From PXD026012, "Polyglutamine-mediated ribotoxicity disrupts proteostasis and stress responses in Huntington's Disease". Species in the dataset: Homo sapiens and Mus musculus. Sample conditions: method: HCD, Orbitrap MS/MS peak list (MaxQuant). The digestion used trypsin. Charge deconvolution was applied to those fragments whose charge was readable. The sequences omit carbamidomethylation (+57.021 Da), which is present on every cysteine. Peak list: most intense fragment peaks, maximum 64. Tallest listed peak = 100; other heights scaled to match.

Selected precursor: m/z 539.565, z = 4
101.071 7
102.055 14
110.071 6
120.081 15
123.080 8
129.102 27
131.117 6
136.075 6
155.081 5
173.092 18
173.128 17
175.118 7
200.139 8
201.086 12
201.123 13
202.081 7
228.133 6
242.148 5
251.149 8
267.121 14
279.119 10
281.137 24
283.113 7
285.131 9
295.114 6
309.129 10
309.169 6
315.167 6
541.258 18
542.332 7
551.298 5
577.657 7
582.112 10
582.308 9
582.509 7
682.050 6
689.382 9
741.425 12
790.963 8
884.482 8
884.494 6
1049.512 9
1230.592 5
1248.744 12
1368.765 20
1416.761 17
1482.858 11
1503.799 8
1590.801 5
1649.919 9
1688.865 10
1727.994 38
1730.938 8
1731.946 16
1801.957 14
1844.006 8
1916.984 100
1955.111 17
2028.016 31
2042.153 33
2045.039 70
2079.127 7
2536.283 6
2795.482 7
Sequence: LSNIFVIGKGNKPW[+15.9949]ISLPR
Match probability: 0.60
Alternative assignments: LSNIFVIGKGNKP[+15.9949]WISLPR (prob. 0.05); LSNIFVIGKGNKPWISLP[+15.9949]R (prob. 0.05)
Precursor neutral mass: 2154.231 Da
Ion assignments, assuming the first:
175.118: y1 +R
884.494: y7
1368.765: y12
741.425: y13 2+ +I
790.963: y14 2+ +V
1727.994: y15 +F
1955.111: y17 +NI
2042.153: y18 +S
201.123: b2 +LS
315.167: b3 +N
228.133: y4-NH3 2+
173.128: a2
120.081: immonium F